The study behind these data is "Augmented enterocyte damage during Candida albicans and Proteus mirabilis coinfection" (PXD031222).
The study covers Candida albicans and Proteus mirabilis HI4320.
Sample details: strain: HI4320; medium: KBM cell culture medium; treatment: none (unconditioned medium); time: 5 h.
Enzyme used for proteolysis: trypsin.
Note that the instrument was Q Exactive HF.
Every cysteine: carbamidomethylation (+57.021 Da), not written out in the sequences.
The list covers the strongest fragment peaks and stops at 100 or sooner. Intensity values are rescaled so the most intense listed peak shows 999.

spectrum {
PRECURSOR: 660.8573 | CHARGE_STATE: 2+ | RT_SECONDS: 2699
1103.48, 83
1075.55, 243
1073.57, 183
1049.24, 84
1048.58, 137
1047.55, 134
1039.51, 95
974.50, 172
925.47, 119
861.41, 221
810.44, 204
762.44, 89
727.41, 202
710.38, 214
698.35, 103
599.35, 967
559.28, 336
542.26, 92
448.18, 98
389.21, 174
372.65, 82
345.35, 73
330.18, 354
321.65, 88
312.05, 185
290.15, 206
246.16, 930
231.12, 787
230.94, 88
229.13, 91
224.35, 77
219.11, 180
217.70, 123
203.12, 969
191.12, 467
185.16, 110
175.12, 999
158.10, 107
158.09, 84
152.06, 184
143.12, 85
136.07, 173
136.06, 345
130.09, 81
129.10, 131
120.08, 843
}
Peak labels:
- 175.12: y1
- 203.12: a2
- 246.16: y2
- 231.12: b2
- 330.18: b3
- 559.28: y5
- 1075.55: b9
- 861.41: y7-17
- 1073.57: y9-17
- 136.07: immonium Y
- 974.50: y8-17
- 698.35: y6-17
- 542.26: y5-17
- 229.13: y2-17
- 762.44: b6
- 158.09: y1-17
Top candidate: MVVLYRPSEAR
How sure: 99%
Could also be: n/a
Mass error: -1.5 ppm
Cleavages seen: 5 of 10
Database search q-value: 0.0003
Protein's organism: Proteus mirabilis
Order not shown by the fragments: M1-V2, L4-R6, P7-E9